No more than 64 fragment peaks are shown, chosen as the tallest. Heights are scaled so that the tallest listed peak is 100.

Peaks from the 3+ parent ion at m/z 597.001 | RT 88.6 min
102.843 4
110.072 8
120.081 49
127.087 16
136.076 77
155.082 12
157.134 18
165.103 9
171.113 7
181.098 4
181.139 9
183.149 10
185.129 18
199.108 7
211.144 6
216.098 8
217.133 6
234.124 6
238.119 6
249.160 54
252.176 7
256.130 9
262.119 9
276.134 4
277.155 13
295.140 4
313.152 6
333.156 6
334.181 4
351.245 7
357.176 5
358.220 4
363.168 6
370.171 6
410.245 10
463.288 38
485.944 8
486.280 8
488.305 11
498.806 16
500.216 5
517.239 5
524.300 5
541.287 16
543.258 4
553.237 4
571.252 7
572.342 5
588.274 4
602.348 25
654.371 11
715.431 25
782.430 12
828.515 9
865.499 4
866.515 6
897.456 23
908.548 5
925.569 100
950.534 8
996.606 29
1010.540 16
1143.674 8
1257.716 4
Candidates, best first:
1) LYGPTNFAPIINHVAR(+6.02) (99%)
Modifications: a heavy SILAC label on R16 | Molecular formula: C77[13C]6H127N23O21 | Calculated mass: 1787.9778 Da | Explained intensity: 76% | From protein: Copine-1 (CPNE1, Q99829) | Location: 385-400 | Residues whose order the peaks leave open: L1-Y2, P4-T5
Fragment assignments:
110.072  H immonium
120.081  F immonium
127.087  GP-CO internal
136.076  Y immonium
155.082  GP internal
171.113  VA internal
181.098  PT-H2O internal
181.139  y1
183.149  PI-CO internal
199.108  PT internal
211.144  PI internal
216.098  TN internal
234.124  NF-CO internal
238.119  GPT-H2O internal
249.160  a2
252.176  y2
256.130  GPT internal
262.119  NF internal
277.155  b2
295.140  PTN-H2O internal
313.152  PTN internal
333.156  NFA internal
351.245  y3
358.220  y6²⁺
363.168  TNF internal
370.171  GPTN internal
463.288  y8²⁺
485.944  y13³⁺
486.280  y13³⁺ iso1
488.305  y4
498.806  y9²⁺
572.342  y10²⁺
602.348  y5
715.431  y6
828.515  y7
908.548  y8-NH3
925.569  y8
996.606  y9
1143.674  y10
1257.716  y11

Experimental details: The sample comes from Homo sapiens. Sample conditions: strain: SNU-1; material: cells; health: stomach cancer; fraction: fraction 7. Protein cleavage by trypsin. Instrument: Q Exactive; fragmentation: HCD.